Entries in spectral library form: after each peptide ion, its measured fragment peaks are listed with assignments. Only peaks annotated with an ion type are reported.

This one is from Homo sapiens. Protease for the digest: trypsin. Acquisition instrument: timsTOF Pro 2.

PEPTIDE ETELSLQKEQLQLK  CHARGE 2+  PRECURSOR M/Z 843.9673
501.347 17 y4
673.329 17 b6
758.444 53 y6
886.533 36 y7
997.566 25 y8-NH3
1014.590 60 y8
1127.681 24 y9
1214.703 73 y10
1327.794 85 y11
1427.747 16 b12
1686.920 999 parent
Match confidence: very high, 99%